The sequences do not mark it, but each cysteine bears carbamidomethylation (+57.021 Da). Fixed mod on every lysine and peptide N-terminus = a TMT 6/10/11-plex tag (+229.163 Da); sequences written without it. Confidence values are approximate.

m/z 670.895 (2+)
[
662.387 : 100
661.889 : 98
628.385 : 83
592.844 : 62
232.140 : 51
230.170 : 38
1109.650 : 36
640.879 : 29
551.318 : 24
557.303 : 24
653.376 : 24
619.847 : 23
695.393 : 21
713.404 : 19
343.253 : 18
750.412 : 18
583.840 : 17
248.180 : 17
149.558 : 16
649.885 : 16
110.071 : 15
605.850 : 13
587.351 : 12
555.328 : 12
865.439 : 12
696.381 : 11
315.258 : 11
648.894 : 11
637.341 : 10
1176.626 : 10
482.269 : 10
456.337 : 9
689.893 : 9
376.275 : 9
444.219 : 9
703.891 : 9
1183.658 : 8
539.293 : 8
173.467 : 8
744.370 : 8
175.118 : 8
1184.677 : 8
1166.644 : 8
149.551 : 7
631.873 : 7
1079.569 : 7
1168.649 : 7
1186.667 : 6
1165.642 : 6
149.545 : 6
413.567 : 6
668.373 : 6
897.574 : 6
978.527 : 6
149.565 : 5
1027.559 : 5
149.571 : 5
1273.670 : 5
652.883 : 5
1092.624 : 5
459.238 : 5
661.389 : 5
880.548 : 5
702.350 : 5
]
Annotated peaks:
ion	m/z
y1 +R	175.118
y2 +G	232.140
y4 +PD	444.219
y6 +IR	713.404
b1 +L	343.253
b2 +I	456.337
b4 +GD	628.385
b6 +IR	897.574
b8 +PD	1109.650
b8(2+)	555.328
b9(2+) +G	583.840
y6-18	695.393
y6-17	696.381
b6-17	880.548
b8-17	1092.624
a1	315.258
precursor-18(2+)	661.889
precursor-17(2+)	662.387
internal-DIRP	482.269
intact tag	230.170
First choice: LIGDIRPDGR (99%)
Mods: only the fixed ones
Molecular formula: C55[13C]4H102N17[15N]O17
Monoisotopic mass: 1339.7775 Da
Matched intensity: 52%
Bond coverage: 6 of 9
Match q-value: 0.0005
Source protein: Nucleoporin NIC96 (NIC96, G0S024)
Protein positions: 836-845
Taxon: Chaetomium thermophilum
Observed mass: 1339.775 Da
Residues whose order the peaks leave open: G3-D4, I5-R6, P7-D8

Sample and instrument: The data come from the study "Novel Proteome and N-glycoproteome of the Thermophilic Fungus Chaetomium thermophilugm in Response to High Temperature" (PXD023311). In terms of species, the sample is from Thermochaetoides thermophila. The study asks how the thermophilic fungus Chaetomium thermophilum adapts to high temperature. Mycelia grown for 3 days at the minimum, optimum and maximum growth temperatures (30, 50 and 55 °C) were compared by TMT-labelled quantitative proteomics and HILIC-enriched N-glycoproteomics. Recorded for this sample: strain: CGMCC 3.17990; material: mycelium; medium: CCM medium; time: 3 days growth; temperature: 30, 50 and 55 °C mixed in one TMT set; fraction: 11. Digestion: trypsin. Fragmentation by HCD; spectra measured on Q Exactive Plus.